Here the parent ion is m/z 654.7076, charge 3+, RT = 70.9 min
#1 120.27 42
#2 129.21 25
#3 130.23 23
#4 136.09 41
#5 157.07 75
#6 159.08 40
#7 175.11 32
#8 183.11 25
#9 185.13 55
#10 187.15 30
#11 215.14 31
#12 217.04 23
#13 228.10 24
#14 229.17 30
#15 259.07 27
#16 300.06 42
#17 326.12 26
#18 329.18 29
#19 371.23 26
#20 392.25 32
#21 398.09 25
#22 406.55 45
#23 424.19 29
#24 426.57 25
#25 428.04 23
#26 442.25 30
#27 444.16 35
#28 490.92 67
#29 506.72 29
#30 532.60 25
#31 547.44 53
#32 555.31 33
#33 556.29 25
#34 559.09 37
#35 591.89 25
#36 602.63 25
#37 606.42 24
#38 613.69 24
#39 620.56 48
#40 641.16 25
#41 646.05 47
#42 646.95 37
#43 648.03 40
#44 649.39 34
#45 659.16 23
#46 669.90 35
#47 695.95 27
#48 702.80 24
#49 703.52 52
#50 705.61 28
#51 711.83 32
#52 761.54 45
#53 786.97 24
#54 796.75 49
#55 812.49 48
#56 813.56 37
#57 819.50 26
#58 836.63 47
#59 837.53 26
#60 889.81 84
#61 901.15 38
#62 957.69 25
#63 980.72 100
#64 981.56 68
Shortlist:
1. ALDAAVQAELPPLKLEGAR (confident, 99%)
Chemical formula: C87H148N24O27; Precursor error: +3.3 ppm; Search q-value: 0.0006; Order not shown by the fragments: A1-L2, Q7-E9, P11-A18
Peak annotations: 175.11 y_1, 980.72 y_9, 490.92 y_9^2, 547.44 y_10^2, 711.83 y_13^2, 796.75 y_15^2, 555.31 y_16^3, 889.81 y_17^2, 185.13 b_2, 300.06 b_3, 371.23 b_4, 442.25 b_5, 228.10 y_2-H2O, 229.17 y_2-NH3, 424.19 b_5-H2O, 157.07 a_2 or y_1-H2O, 981.56 y_9 M+1

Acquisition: The sample was prepared from Methylorubrum extorquens PA1. Sample details: strain: PA1; material: bacterial cells; setting: in planta (Arabidopsis thaliana phyllosphere). The protease used was trypsin. Spectra from Orbitrap Fusion, fragmentation method HCD. Low-resolution MS/MS; allow 0.5 m/z on fragment masses.